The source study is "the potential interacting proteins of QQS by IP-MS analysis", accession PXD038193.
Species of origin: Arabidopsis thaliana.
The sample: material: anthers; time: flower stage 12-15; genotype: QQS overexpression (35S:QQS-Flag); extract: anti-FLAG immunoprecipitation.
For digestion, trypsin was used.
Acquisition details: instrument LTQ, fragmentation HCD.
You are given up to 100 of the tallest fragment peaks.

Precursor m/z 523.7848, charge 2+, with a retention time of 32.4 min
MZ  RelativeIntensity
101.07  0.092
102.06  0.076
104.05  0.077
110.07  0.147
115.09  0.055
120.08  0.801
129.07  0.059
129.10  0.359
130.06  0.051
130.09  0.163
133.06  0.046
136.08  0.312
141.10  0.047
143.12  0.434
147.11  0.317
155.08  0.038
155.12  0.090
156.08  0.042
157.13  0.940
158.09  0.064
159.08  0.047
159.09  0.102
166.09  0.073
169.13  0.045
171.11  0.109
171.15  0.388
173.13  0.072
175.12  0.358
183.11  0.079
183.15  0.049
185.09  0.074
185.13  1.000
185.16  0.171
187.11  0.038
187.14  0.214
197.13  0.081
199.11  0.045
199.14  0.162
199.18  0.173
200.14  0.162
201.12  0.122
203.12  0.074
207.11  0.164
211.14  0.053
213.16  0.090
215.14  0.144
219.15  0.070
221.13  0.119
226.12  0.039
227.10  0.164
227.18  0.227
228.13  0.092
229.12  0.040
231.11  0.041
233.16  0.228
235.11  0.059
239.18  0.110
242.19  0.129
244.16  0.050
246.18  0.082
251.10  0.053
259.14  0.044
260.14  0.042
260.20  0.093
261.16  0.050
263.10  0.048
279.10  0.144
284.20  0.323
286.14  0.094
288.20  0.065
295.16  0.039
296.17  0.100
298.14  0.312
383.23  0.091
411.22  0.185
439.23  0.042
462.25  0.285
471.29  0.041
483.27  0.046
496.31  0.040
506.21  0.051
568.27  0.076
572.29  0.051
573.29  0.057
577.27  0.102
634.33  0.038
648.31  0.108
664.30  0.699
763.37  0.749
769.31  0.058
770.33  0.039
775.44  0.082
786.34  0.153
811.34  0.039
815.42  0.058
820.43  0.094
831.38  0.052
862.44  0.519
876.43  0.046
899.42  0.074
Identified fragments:
* 175.12 = y1 +R
* 462.25 = y3 +WT
* 577.27 = y4 +D
* 664.30 = y5 +S
* 763.37 = y6 +V
* 862.44 = y7 +V
* 185.13 = b2 +AL
* 284.20 = b3 +V
* 158.09 = y1-NH3
* 259.14 = y2-NH3
* 157.13 = a2
* 159.09 = immonium W
ID: ALVVSDWTR
Assignment confidence: secure, 99%
PTMs: none
Monoisotopic mass: 1045.5556 Da
Mass error: -0.6 ppm
Backbone bonds with an ion: 6 of 8
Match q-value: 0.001
Neutral mass: 1045.555 Da
Order not fixed by the main ion series: A1-L2, W7-T8